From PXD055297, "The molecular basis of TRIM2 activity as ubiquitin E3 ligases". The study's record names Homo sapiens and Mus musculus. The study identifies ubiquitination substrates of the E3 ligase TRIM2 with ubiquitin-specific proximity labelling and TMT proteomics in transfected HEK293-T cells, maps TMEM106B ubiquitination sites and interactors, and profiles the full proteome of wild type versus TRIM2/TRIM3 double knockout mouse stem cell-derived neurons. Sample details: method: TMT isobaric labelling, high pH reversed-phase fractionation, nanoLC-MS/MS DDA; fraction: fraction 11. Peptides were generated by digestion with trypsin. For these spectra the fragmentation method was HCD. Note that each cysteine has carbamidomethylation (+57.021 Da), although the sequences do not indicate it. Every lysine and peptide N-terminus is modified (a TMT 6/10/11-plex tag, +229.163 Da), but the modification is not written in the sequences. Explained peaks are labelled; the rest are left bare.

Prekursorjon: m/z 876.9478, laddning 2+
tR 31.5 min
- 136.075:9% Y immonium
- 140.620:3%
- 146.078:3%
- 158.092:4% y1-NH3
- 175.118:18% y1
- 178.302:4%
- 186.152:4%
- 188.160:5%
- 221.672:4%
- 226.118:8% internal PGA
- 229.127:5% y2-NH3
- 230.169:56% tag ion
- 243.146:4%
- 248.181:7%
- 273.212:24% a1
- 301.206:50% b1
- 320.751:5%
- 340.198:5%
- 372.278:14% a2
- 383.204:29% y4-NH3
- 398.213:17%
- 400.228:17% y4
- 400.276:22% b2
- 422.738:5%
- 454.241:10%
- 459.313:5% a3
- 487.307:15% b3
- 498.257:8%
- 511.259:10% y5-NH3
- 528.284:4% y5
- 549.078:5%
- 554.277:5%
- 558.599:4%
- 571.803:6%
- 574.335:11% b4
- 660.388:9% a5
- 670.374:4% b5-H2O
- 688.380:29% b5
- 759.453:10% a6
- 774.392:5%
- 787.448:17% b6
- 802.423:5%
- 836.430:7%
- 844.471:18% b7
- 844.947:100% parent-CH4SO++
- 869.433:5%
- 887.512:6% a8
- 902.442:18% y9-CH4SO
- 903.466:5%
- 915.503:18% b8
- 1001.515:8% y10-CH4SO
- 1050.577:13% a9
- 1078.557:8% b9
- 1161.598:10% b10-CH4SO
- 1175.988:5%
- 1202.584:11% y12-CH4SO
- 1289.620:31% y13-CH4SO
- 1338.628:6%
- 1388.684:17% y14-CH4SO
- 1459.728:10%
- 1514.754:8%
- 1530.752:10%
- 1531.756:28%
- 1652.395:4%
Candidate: AVSSNVGAYM[+15.9949]QPGAR
ID confidence: 0.99
Modifications: oxidation on M10
Molecular formula: C71[13C]4H122N21[15N]O24S
Theoretical neutral mass: 1751.8828 Da
Backbone bonds with an ion: 12 of 14